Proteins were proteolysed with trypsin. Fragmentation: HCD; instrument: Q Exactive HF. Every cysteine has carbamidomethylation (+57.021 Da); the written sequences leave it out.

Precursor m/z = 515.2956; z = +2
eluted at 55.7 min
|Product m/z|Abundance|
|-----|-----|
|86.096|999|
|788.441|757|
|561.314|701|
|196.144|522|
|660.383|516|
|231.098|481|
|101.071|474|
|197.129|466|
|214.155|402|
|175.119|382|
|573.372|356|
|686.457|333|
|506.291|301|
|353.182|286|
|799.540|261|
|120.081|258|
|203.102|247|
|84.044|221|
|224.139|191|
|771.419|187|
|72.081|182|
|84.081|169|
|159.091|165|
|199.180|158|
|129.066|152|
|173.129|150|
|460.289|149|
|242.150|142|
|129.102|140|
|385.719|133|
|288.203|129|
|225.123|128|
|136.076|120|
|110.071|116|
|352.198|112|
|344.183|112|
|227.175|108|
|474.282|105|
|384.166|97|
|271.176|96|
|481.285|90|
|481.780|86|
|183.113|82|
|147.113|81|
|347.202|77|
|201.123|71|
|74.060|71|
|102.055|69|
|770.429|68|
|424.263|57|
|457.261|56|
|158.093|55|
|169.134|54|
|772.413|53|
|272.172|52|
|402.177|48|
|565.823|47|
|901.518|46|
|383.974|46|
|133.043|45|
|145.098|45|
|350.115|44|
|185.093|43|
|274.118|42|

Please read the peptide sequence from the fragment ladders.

Converting the precursor at m/z 515.2956 (2+) to neutral mass gives 1028.577 Da.

y ladder as read from the C-terminus, with water plus a proton (19.018) as the base:
y1 175.119: +156.101 = R
y2 288.203: +113.084 = L/I
y3 474.282: +186.079 = W
y4 561.314: +87.032 = S
y5 660.383: +99.069 = V
y6 788.441: +128.058 = Q
y7 901.518: +113.077 = L/I
Last y ion to MH+: 128.07 = Q

Peptide: QIQVSWLR | calculated mass: 1028.577 Da. The masses do not tell L from I, so that choice is not read from the ladders.

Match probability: 99%
Peak identities:
ion	m/z
imm(V)	72.081
imm(Q-NH3)	84.044
imm(L/I)	86.096
a1	101.071
y1-NH3	158.093
imm(W)	159.091
y1	175.119
a2	214.155
b2-H2O	224.139
b2-NH3	225.123
b2	242.150
y2-NH3	271.176
int SW	274.118
y2	288.203
b3-H2O	352.198
b3-NH3	353.182
y6-H2O^2	385.719
y3	474.282
precursor-H2O^2	506.291
y4	561.314
y5	660.383
y6-H2O	770.429
y6-NH3	771.419
y6	788.441
y7	901.518